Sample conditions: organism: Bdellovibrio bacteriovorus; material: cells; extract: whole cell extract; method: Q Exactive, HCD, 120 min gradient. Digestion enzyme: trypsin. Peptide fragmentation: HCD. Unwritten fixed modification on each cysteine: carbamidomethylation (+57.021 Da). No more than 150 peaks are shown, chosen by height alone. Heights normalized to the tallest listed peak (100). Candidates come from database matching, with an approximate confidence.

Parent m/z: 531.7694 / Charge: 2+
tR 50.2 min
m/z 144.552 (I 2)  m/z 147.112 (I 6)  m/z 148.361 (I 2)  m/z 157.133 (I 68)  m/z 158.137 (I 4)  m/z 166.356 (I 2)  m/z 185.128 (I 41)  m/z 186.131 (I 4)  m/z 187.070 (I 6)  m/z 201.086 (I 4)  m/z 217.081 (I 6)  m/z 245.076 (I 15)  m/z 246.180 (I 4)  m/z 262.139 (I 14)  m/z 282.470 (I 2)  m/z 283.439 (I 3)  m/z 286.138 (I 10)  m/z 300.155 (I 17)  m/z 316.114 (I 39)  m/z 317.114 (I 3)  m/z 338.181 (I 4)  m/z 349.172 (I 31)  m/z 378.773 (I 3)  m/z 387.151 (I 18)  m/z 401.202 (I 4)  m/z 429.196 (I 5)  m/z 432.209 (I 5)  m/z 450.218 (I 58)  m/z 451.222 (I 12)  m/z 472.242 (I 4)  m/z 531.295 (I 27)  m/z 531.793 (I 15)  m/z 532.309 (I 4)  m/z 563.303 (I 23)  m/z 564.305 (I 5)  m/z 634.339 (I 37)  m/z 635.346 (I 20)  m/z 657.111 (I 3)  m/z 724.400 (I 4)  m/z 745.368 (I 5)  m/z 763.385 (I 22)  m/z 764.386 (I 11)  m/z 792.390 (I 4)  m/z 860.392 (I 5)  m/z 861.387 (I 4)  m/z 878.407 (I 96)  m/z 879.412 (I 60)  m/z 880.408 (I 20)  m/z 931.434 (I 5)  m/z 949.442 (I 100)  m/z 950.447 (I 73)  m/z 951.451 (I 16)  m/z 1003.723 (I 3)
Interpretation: IADEAITSDK
Match confidence: 99%
Runners-up: none in contention
PTMs: none
Calculated mass: 1061.5241 Da
Error: +0.2 ppm
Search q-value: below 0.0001
Protein's organism: Bdellovibrio bacteriovorus
Precursor neutral mass: 1061.524 Da
Explained peaks:
147.112,y1
157.133,a2
158.137,a2 M+1
185.128,b2
186.131,b2 M+1
187.070,internal AD
201.086,internal EA
217.081,internal DE-CO
245.076,internal DE
262.139,y2
300.155,b3
316.114,internal ADE
317.114,internal ADE M+1
349.172,y3
387.151,internal ADEA
401.202,a4
429.196,b4
432.209,y4-H2O
450.218,y4
451.222,y4 M+1
563.303,y5
564.305,y5 M+1
634.339,y6
635.346,y6 M+1
745.368,y7-H2O
763.385,y7
764.386,y7 M+1
860.392,y8-H2O
878.407,y8
879.412,y8 M+1
880.408,y8 M+2
931.434,y9-H2O
949.442,y9
950.447,y9 M+1
951.451,y9 M+2